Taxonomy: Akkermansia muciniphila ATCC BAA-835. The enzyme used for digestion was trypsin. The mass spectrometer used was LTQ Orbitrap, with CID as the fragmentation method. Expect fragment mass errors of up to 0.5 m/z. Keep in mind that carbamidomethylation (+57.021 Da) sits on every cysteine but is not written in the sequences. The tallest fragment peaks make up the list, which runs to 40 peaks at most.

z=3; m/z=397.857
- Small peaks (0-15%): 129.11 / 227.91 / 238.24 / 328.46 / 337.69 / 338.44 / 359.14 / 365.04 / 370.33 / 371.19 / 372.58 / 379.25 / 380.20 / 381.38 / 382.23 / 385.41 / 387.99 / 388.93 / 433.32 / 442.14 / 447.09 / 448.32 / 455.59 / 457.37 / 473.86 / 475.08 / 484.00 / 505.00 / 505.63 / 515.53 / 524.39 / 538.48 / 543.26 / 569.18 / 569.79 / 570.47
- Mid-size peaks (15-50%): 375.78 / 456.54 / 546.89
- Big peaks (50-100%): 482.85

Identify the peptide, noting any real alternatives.
VKVDCDHYR
Match probability: 99%

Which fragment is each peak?
y7 2+ 482.85
y8 2+ 546.89
y5 2+ 375.78
y6 2+ 433.32
y8 3+ 365.04
b4 442.14

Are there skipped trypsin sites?
1; cleavage was missed after K2.

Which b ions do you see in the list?
b4.

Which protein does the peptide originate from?
Single-stranded DNA-binding protein (CXU22_04995, A0A2N8HDK0), residues 74 to 82; it is shared, with other genes numbering 1.

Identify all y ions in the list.
y5, y6, y7 and y8.